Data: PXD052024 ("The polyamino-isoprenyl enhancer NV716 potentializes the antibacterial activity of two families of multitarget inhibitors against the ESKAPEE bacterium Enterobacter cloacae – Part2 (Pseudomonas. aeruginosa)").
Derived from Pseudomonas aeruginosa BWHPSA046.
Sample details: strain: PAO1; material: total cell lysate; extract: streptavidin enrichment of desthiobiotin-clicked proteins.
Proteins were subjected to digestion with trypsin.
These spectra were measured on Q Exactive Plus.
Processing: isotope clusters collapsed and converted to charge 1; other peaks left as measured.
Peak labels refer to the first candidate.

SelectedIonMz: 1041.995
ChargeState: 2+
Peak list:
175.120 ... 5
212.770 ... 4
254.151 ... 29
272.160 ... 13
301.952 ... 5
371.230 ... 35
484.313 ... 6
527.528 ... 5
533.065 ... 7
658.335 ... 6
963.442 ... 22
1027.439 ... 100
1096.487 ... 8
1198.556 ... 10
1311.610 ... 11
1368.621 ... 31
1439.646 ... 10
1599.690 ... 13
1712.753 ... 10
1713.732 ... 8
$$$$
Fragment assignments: 1027.439 y9, 1311.610 y13, 1368.621 y14, 1439.646 y15, 1599.690 y16, 1712.753 y17, 272.160 b3, 371.230 b4, 484.313 b5, 963.442 y9-64, 254.151 b3-18
Best match: GTIVIC[+57.0215]AGGGGIPTM[+15.9949]YDEAGK
ID confidence: 0.90
Close rivals: nothing close
Mods: carbamidomethylation on C6 and oxidation on M15; Molecular formula: C88H143N23O31S2; Theoretical neutral mass: 2081.9762 Da; Explained intensity: 83%; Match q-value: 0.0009; Stretches of unproven order: G1-I3, G9-I12, P13-K21